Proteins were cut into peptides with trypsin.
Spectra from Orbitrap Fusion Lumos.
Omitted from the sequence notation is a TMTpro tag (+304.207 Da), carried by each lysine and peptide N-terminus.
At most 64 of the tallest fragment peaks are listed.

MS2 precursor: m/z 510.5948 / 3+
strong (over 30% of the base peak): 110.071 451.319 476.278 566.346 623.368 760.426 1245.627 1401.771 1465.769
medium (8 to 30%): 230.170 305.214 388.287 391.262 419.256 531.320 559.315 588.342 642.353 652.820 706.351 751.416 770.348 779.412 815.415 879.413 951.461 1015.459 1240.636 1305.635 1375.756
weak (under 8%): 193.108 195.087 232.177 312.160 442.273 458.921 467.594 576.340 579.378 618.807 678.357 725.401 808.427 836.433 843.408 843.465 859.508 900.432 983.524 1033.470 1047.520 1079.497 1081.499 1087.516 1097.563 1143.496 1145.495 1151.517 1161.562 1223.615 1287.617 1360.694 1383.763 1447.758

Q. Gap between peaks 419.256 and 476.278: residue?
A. A gap of 57.022 fits glycine (G), residue mass 57.021.

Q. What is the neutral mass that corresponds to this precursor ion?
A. 1528.763 Da, i.e. (m/z − 1.00728) × 3.

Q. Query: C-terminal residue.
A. Residue: lysine (K).

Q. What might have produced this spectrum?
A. NGM[Oxidation]M[Oxidation]HGDK, probability 99%

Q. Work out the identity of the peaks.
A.
110.07,H immonium
305.21,intact tag
391.26,a1+
419.26,b1+
451.32,y1+
476.28,b2+
559.32,b3-CH4SO+
566.35,y2+
623.37,y3+
706.35,b4-CH4SO+
760.43,y4+
770.35,b4+
843.41,b5-CH4SO+
843.47,y5-CH4SO+
900.43,b6-CH4SO+
1015.46,b7-CH4SO+
1047.52,y7-CH4SO+